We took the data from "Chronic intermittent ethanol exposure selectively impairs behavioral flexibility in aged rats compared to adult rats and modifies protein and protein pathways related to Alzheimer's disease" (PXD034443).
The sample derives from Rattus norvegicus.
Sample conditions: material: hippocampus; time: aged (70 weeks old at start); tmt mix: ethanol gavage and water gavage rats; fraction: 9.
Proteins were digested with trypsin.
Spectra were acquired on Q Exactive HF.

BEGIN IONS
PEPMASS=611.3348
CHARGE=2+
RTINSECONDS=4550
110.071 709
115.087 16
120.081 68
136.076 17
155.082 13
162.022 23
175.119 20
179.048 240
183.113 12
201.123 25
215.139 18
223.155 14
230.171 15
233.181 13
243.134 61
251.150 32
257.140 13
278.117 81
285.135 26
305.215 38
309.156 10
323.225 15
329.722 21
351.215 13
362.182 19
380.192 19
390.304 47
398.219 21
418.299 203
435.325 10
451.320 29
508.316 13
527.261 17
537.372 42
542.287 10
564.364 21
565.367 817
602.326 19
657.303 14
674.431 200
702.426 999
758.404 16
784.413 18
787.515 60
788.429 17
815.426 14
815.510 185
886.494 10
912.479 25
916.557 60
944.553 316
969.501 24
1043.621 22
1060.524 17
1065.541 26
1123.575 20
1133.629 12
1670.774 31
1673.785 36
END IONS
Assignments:
- y1 +C(+57.02), 179.048
- y2 +V, 278.117
- y5 +HLE, 657.303
- b1 +(+304.21)-I, 418.299
- b2 +F, 565.367
- b3 +H, 702.426
- b4 +L, 815.510
- b5 +E, 944.553
- b6 +V, 1043.621
- a1, 390.304
- a2, 537.372
- a3, 674.431
- a4, 787.515
- a5, 916.557
- p-18^2+, 602.326
- LE-28 internal, 215.139
- HL-28 internal, 223.155
- LE internal, 243.134
- HL internal, 251.150
- FH-28 internal, 257.140
- FH internal, 285.135
- HLE-18 internal, 362.182
- HLE internal, 380.192
- FHL internal, 398.219
- FHLE internal, 527.261
- Imm-H, 110.071
- Imm-F, 120.081
- tag ion, 305.215
Proposed sequence: (+304.21)-IFHLEVC(+57.02) - 95%
Mods: a TMTpro tag on the N-terminus and carbamidomethylation on C7
Calculated mass: 1220.6548 Da
Explained intensity: 89%
Bonds covered: 6 of 6
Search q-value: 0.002
Measured neutral mass: 1220.655 Da
Peptide ends: one end was not made by the enzyme